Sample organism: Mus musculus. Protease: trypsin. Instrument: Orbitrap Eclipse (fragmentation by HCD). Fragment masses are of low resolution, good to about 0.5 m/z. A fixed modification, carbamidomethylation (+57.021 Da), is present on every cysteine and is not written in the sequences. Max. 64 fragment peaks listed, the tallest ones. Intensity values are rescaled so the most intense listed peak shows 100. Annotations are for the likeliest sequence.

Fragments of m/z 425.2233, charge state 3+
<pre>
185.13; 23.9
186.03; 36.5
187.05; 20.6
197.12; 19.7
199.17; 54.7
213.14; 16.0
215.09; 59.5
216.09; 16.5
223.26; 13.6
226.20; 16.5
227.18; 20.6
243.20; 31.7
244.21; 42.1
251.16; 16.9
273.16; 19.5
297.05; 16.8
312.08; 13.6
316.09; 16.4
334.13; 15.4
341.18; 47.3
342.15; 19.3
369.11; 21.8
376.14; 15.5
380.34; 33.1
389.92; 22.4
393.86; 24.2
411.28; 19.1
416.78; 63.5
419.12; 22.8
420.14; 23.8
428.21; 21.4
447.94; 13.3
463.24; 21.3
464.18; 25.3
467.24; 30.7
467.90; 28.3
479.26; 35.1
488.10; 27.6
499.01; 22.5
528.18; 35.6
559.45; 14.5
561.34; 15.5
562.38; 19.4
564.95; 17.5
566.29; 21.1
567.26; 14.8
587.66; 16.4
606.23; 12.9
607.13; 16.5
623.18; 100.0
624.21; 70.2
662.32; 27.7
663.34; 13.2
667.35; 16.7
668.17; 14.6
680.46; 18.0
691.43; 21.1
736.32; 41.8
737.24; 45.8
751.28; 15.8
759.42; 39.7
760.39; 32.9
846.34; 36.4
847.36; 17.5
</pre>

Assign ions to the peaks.
y2 +PK (244.21), y3 +P (341.18), y6 +PHS (662.32), y7 +P (759.42), y7++ (380.34), b2 +LE (243.20), b9++ (467.24), a2 (215.09), y4 or b4 (428.21), b8 or y8 (846.34), y6 isotope (663.34)

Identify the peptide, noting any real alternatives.
LEGQSPPHSPPK, 99%

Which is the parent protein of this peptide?
Evolutionarily conserved signaling intermediate in Toll pathway, mitochondrial (Ecsit, Q9QZH6), residues 406 to 417.

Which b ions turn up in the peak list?
b2 and b9.

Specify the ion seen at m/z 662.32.
At m/z 662.32 the ion is y6, which denotes the last 6 residues (PHSPPK), charge 1+.